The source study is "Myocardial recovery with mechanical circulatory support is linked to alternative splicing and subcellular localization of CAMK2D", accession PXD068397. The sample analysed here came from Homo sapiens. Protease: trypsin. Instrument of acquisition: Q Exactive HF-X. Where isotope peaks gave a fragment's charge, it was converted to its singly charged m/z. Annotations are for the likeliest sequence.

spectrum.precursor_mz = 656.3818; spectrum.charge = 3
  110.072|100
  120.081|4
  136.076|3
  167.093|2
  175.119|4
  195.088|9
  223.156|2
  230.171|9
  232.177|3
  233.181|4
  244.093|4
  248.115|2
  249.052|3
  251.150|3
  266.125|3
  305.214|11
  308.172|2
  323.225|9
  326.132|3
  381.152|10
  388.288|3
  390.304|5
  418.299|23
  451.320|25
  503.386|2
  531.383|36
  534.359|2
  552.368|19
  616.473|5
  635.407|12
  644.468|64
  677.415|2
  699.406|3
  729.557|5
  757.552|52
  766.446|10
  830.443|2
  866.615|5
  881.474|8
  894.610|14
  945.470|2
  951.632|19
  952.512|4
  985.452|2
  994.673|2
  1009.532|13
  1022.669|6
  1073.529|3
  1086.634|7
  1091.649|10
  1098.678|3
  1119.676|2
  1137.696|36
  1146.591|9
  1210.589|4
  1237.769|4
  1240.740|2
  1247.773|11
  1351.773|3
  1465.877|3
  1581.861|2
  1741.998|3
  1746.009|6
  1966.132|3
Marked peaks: y1 +K(+304.21) 451.320; y2 +T 552.368; y3 +M(+15.99) 699.406; y4 +M 830.443; y5 +D 945.470; y7 +GA 1073.529; y8 +H 1210.589; b1 +(+304.21)-L 418.299; b2 +L 531.383; b3 +L 644.468; b4 +L 757.552; b5 +H 894.610; b6 +G 951.632; b7 +A 1022.669; b8 +D 1137.696; y2-18 534.359; y3-64 635.407; y4-64 766.446; y5-64 881.474; y6-64 952.512; y7-64 1009.532; y8-64 1146.591; b8-18 1119.676; b10-64 1351.773; a1 390.304; a2 503.386; a3 616.473; a4 729.557; a5 866.615; a7 994.673; internal-HG-28 167.093; internal-HG 195.088; internal-LH-28 223.156; internal-GAD 244.093; internal-LH 251.150; internal-HGA 266.125; internal-LHG 308.172; internal-HGAD 381.152; imm H 110.072; whole tag 305.214
Best candidate: (+304.21)-LLLLHGADMM(+15.99)TK(+304.21)
Confidence in the match: 95%
Elemental formula: C75[13C]14H153N17[15N]4O23S2
Calculated monoisotopic mass: 1966.1241 Da
Precursor error: -0.3 ppm
Intensity explained: 84%
Bond coverage: 11 of 11
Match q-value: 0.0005
From protein: Ankyrin repeat domain-containing protein 2 (ANKRD2, Q9GZV1)
Position in protein: 298-309
Taxon: Homo sapiens
Order not shown by the fragments: none